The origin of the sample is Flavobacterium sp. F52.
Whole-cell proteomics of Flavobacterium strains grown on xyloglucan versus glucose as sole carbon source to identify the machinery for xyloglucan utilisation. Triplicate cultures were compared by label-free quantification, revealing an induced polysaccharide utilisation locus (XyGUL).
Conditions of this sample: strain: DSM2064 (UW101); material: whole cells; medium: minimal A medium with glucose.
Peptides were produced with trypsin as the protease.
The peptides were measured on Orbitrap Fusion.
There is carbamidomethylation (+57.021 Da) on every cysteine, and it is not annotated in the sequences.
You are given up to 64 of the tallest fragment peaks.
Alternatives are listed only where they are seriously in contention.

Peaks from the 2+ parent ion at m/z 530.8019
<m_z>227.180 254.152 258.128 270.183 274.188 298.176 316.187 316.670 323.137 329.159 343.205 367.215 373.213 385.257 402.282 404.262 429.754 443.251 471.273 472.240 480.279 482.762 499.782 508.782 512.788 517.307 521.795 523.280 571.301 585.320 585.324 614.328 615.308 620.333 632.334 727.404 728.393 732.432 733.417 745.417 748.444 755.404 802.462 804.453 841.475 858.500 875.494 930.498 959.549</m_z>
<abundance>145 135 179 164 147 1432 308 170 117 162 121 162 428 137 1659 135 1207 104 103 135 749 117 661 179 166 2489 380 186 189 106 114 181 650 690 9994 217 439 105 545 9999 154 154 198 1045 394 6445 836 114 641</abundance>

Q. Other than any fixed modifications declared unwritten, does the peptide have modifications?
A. Modifications to report: none.

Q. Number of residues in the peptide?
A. Length: 9 residues.

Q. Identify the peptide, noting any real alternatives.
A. TTLIDDKVR
Reliability: confident
Not ruled out: none close

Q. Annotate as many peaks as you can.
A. 274.188 y2, 402.282 y3, 517.307 y4, 632.334 y5, 316.670 y5²⁺, 745.417 y6, 373.213 y6²⁺, 858.500 y7, 429.754 y7²⁺, 959.549 y8, 480.279 y8²⁺, 316.187 b3, 385.257 y3-NH3, 614.328 y5-H2O, 615.308 y5-NH3, 727.404 y6-H2O, 728.393 y6-NH3, 841.475 y7-NH3, 471.273 y8-H2O²⁺, 298.176 b3-H2O, 521.795 parent-H2O²⁺, 443.251 int TLID, 472.240 int IDDK

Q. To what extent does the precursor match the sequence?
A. Calculated m/z: 530.8035; error: -3.0 ppm.